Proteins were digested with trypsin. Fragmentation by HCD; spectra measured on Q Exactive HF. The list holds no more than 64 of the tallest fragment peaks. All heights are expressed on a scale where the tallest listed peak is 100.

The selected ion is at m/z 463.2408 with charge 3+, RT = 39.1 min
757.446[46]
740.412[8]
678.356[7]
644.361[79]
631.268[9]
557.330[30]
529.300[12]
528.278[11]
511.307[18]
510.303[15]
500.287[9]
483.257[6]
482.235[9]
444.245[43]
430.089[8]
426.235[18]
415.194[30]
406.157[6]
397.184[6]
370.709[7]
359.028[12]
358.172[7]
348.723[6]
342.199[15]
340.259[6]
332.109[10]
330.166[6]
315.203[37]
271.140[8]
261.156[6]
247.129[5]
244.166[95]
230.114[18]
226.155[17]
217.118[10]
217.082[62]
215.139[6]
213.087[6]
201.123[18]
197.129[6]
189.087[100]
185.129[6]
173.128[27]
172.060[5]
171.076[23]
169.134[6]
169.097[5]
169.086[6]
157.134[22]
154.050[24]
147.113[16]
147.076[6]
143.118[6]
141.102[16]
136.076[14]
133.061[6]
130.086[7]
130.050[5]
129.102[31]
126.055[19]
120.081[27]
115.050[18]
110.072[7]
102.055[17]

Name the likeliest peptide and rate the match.
SEDGK[GG]LSIEAPK
Chance of being right: 0.99

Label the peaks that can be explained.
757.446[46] y7
740.412[8] y7-NH3
678.356[7] unknown
644.361[79] y6
631.268[9] b5
557.330[30] y5
529.300[12] unknown
528.278[11] internal DGK[GG]L
511.307[18] unknown
510.303[15] unknown
500.287[9] unknown
483.257[6] unknown
482.235[9] unknown
444.245[43] y4
430.089[8] unknown
426.235[18] y4-H2O
415.194[30] internal DGK[GG]
406.157[6] unknown
397.184[6] unknown
370.709[7] y7-NH3^2
359.028[12] unknown
358.172[7] unknown
348.723[6] unknown
342.199[15] unknown
340.259[6] unknown
332.109[10] b3
330.166[6] internal SIE
315.203[37] y3
271.140[8] unknown
261.156[6] unknown
247.129[5] unknown
244.166[95] y2
230.114[18] unknown
226.155[17] y2-H2O
217.118[10] unknown
217.082[62] b2
215.139[6] unknown
213.087[6] unknown
201.123[18] internal LS
197.129[6] unknown
189.087[100] a2
185.129[6] unknown
173.128[27] internal LS-CO
172.060[5] unknown
171.076[23] unknown
169.134[6] unknown
169.097[5] internal AP
169.086[6] unknown
157.134[22] unknown
154.050[24] unknown
147.113[16] y1
147.076[6] unknown
143.118[6] unknown
141.102[16] internal AP-CO
136.076[14] unknown
133.061[6] unknown
130.086[7] y1-NH3
130.050[5] unknown
129.102[31] y1-H2O
126.055[19] unknown
120.081[27] unknown
115.050[18] unknown
110.072[7] unknown
102.055[17] immonium E

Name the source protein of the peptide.
Heat shock protein Hsp-16.1/Hsp-16.11 (hsp-16.1, P34696), residues 112 to 123; the same sequence is also encoded elsewhere (other genes: 2).

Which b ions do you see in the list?
b2, b3 and b5.

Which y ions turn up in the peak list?
y1, y2, y3, y4, y5, y6 and y7.

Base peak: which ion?
The identity of the m/z 189.087 peak is a2: the first 2 residues (SE), charge 1+, minus CO.